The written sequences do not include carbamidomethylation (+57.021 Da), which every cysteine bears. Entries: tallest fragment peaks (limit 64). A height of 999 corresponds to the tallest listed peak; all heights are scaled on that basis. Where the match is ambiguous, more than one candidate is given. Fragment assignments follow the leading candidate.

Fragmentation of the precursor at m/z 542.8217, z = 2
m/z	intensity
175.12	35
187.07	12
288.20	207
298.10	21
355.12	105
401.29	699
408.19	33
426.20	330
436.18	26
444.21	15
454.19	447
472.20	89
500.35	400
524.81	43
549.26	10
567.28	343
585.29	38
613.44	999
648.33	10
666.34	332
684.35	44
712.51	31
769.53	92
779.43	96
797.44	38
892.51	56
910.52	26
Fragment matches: y1 +R 175.12 | y2 +L 288.20 | y3 +I 401.29 | y4 +V 500.35 | y5 +L 613.44 | b4 472.20 | b5 +L 585.29 | b6 +V 684.35 | b7 +I 797.44 | b8 +L 910.52 | b4-H2O 454.19 | b5-H2O 567.28 | b6-H2O 666.34 | b7-H2O 779.43 | b8-H2O 892.51 | a4 444.21
Best hit: DQVELVILR [0.60] / DQVLEVILR [0.15]
These differ by one swap of neighbours.
Precursor neutral mass: 1083.629 Da

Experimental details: The digest was prepared with trypsin. Fragmentation by CID; spectra measured on LTQ Orbitrap.